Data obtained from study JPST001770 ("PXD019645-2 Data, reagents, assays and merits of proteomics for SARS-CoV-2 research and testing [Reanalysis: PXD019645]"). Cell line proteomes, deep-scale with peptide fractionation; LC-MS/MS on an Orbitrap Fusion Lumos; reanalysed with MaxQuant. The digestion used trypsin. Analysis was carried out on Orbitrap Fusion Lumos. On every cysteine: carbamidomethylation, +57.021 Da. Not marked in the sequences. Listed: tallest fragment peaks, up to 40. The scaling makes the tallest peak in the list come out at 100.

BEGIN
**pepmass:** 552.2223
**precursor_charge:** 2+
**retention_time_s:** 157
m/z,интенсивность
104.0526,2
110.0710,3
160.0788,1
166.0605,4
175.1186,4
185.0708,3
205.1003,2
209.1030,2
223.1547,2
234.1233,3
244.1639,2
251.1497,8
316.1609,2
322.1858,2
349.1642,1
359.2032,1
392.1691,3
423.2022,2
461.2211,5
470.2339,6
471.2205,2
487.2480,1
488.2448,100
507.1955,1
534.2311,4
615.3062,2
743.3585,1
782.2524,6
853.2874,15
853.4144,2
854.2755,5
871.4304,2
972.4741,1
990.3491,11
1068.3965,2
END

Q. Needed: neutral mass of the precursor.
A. Taking the proton mass 1.00728 off the m/z and then multiplying by 2 gives 1102.430 Da.

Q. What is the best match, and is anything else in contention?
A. LHACDDCGR
Match confidence: 0.99

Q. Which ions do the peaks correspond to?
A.
175.1186 y1
392.1691 y3
507.1955 y4
782.2524 y6
853.2874 y7
990.3491 y8
251.1497 b2
322.1858 b3
223.1547 a2
110.0710 imm H